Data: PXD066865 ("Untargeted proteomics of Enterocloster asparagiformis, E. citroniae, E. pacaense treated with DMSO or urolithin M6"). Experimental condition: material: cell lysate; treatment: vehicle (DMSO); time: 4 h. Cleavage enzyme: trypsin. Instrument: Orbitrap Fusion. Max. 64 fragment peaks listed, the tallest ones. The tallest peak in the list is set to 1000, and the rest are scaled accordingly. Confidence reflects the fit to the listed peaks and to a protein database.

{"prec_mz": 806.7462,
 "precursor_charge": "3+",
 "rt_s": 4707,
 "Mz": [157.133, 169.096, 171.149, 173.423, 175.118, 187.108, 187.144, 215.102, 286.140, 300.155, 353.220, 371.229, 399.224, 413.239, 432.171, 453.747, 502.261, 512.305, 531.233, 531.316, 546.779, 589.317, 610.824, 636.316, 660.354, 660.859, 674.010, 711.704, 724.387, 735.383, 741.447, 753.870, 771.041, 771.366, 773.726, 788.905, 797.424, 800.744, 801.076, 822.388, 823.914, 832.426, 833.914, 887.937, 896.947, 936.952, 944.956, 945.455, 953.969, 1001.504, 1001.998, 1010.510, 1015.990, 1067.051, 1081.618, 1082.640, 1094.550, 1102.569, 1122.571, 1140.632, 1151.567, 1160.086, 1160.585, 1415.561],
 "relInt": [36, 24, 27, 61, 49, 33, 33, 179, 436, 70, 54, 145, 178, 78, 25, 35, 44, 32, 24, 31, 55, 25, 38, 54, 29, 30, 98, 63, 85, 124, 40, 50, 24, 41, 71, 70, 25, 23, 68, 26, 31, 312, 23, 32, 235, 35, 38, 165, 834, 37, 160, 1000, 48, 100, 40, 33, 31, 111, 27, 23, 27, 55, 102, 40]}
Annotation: 1010.510 -> y17^2, 953.969 -> y16^2, 286.140 -> b3, 832.426 -> y14^2, 896.947 -> y15^2, 215.102 -> b2, 399.224 -> b4, 945.455 -> y16-NH3^2, 1001.998 -> y17-NH3^2, 371.229 -> a4, 735.383 -> y19^3, 1102.569 -> y19^2, 1160.585 -> y20^2 iso1, 1067.051 -> y18^2, 724.387 -> y12^2, 413.239 -> int DAIL, 773.726 -> y20^3, 300.155 -> int DAI, 788.905 -> y13^2, 801.076 -> precursor-NH3^3, 711.704 -> y18^3, 1160.086 -> y20^2, 546.779 -> y9^2, 175.118 -> y1, 502.261 -> y4, 610.824 -> y10^2, 944.956 -> y16-H2O^2, 1001.504 -> y17-H2O^2, 453.747 -> y7^2, 187.108 -> a2, 887.937 -> y15-H2O^2, 512.305 -> b5, 823.914 -> y14-NH3^2, 660.859 -> y11^2 iso1, 660.354 -> y11^2, 1151.567 -> y20-NH3^2, 1122.571 -> b20^2, 800.744 -> precursor-H2O^3
Proposed sequence: VDAILNESEQVKGETFRPTER [very strong]
Formula: C103H168N30O37 | Theoretical neutral mass: 2417.2187 Da | Error: -0.8 ppm | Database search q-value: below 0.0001 | Residues the ladder does not order: G13-E14, T15-R17, P18-E20